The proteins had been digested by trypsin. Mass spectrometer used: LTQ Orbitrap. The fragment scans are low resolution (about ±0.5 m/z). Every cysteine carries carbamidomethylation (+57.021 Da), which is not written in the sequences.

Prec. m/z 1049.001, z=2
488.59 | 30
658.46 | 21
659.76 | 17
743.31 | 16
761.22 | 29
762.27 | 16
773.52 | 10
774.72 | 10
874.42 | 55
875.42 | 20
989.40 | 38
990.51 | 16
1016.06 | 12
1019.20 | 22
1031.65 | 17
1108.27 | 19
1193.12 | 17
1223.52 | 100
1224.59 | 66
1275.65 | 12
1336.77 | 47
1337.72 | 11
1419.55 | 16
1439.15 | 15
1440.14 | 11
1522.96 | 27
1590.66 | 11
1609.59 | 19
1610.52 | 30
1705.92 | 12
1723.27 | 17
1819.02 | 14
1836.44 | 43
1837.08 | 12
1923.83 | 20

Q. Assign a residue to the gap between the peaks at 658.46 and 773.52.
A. Observed difference: 115.06. Matching residue: aspartate (D). Residue mass: 115.03.

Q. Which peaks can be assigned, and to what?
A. 488.59 -> y4, 658.46 -> y6, 773.52 -> y7, 989.40 -> y9, 1336.77 -> y12, 1522.96 -> y13, 761.22 -> b6, 1108.27 -> b9, 1609.59 -> b14, 743.31 -> b6-H2O, 874.42 -> y8 or b7, 1223.52 -> y11 or b10, 762.27 -> b6 isotope, 990.51 -> y9 isotope, 1337.72 -> y12 isotope

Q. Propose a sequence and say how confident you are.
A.
- ICDGEWLYADTDGILISR (confidence 99%)

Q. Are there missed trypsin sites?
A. No.

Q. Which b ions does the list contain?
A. b6, b9 and b14.

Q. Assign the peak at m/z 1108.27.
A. The annotation at m/z 1108.27 is b9, which stands for the first 9 residues (ICDGEWLYA), charge 1+.

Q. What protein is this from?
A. 4-hydroxy-4-methyl-2-oxoglutarate aldolase (Os01g0722800, A0A5S6RDT9), residues 146 to 163; number of other genes with the same peptide: 1.